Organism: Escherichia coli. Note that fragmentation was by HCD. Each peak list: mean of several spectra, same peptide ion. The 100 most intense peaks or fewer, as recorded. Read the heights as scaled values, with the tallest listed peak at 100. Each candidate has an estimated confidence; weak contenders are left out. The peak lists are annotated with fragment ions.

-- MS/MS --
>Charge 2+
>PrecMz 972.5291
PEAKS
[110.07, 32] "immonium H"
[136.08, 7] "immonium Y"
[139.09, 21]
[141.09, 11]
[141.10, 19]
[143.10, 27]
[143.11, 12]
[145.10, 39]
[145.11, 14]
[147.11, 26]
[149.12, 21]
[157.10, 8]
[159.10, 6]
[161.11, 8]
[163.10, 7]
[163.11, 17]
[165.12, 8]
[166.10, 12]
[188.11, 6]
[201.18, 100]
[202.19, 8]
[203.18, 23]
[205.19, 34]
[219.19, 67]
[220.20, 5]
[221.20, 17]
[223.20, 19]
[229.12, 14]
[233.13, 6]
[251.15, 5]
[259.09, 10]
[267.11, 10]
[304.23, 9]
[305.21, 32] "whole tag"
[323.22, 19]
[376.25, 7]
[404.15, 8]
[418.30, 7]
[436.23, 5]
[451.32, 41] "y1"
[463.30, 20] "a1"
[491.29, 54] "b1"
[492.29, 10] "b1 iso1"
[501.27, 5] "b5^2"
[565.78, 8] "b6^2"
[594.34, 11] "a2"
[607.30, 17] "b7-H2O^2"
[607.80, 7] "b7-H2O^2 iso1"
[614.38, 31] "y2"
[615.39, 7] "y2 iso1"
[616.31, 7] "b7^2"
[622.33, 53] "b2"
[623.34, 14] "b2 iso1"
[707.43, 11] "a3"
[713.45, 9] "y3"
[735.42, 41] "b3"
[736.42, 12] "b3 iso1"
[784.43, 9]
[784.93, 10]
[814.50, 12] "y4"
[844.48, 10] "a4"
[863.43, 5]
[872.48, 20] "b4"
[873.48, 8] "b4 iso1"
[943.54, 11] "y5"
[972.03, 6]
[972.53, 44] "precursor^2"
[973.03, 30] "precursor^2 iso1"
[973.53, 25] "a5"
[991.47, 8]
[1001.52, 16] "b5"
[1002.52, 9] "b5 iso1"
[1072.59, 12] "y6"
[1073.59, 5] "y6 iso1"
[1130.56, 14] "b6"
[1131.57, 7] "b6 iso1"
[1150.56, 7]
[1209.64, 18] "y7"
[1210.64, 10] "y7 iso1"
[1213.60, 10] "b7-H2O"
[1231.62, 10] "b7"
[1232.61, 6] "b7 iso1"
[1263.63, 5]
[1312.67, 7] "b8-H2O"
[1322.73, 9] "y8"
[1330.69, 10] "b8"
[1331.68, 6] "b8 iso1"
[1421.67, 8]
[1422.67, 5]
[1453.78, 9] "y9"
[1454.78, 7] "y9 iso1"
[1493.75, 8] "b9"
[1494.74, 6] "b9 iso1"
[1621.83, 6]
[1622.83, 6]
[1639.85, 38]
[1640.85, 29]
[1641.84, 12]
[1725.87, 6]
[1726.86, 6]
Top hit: [iTRAQ8plex]-WMLHEETVYK[iTRAQ8plex], almost certain, 99%
Modifications: an iTRAQ 8-plex tag on the N-terminus and an iTRAQ 8-plex tag on K10; Elemental formula: C76[13C]14H138N20[15N]2O23S; Calculated monoisotopic mass: 1943.0436 Da; Intensity explained: 49%; Protein: Acid stress chaperone HdeB (hdeB, P0AET2); Order not fixed by the main ion series: none